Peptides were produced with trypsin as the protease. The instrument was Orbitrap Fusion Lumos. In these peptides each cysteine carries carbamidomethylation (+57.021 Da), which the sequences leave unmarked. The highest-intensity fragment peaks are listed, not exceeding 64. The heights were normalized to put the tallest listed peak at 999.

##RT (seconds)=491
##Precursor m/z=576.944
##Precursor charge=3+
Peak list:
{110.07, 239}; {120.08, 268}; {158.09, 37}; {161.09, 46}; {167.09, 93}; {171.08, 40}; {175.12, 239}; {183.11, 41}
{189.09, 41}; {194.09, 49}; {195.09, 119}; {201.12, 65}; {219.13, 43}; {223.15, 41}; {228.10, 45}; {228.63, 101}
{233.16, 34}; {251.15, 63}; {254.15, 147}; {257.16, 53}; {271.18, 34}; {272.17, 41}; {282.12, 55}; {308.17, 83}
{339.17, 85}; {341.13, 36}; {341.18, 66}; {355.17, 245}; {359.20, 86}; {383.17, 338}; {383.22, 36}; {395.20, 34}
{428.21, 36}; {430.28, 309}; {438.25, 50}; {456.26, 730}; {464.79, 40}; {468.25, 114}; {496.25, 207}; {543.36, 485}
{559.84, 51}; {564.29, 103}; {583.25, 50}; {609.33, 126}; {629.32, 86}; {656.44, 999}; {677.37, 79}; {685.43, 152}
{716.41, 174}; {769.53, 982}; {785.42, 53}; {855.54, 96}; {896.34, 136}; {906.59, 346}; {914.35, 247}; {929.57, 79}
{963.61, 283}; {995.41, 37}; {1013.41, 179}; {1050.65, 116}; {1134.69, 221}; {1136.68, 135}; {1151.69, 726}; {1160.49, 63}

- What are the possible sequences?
  ESTHQSEDVFLPSPR (very high)

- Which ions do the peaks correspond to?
  110.07 [immonium H], 120.08 [immonium F], 158.09 [y1-17], 175.12 [y1], 189.09 [a2], 228.10 [b4^2], 228.63 [y4^2], 272.17 [y2], 438.25 [y4-18], 456.26 [y4], 583.25 [b5], 716.41 [y6], 896.34 [b8-18], 914.35 [b8], 995.41 [b9-18], 1013.41 [b9], 1160.49 [b10]

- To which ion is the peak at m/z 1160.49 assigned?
  The ion observed at m/z 1160.49 is b10. It represents the first 10 residues (ESTHQSEDVF), charge 1+.

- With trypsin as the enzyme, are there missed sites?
  Zero missed sites.

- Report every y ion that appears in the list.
  y1, y2, y4 and y6.

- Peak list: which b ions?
  b4, b5, b8, b9 and b10.